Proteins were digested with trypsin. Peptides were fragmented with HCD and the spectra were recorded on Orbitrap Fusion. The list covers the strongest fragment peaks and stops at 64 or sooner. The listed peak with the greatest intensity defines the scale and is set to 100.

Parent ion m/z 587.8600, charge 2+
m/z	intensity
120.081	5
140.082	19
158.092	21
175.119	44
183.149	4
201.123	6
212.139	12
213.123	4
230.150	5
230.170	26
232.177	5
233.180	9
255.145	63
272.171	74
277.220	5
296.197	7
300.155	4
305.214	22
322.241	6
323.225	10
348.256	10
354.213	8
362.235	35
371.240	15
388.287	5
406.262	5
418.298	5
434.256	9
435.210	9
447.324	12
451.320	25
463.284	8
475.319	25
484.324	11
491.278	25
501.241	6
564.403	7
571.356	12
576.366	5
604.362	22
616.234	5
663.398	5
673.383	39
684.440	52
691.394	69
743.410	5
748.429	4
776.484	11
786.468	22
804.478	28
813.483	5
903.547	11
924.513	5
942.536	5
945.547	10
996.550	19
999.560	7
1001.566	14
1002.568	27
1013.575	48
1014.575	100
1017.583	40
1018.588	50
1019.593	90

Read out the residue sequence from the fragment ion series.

Precursor neutral mass is 1173.705 Da (m/z 587.8600, charge state 2+).

The y ions, taken from the C-terminus, build up from water plus a proton (19.018):
y1 175.119: +156.101 = R
y2 272.171: +97.052 = P
y3 371.240: +99.069 = V
y4 484.324: +113.084 = L/I
y5 571.356: +87.032 = S
y6 684.440: +113.084 = L/I
y7 813.483: +129.043 = E
Remaining mass between the last y ion and MH+: 361.23 = G with the terminal +304.21

b series (read from the N-terminus; start 1.007, a proton):
b1 362.235: +361.228 = G with the terminal +304.21
b2 491.278: +129.043 = E
b3 604.362: +113.084 = L/I
b4 691.394: +87.032 = S
b5 804.478: +113.084 = L/I
b6 903.547: +99.069 = V
The gap from the last b ion to the whole peptide (MH+, less water) is 253.16, which corresponds to tentatively P + R, order unknown

The matching sequence is (tmtpro)-GELSIVPR, which has a calculated mass of 1173.704 Da. The ladders do not distinguish L from I.

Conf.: 99%
Fragment annotation: y1-NH3 158.09, y1 175.12, internal LS 201.12, y2-NH3 255.15, y2 272.17, tag ion 305.21, y3-NH3 354.21, b1 362.24, y3 371.24, a2 463.28, y4 484.32, b2 491.28, y5 571.36, a3 576.37, b3 604.36, a4 663.40, b4-H2O 673.38, y6 684.44, b4 691.39, a5 776.48, b5-H2O 786.47, b5 804.48, y7 813.48, b6 903.55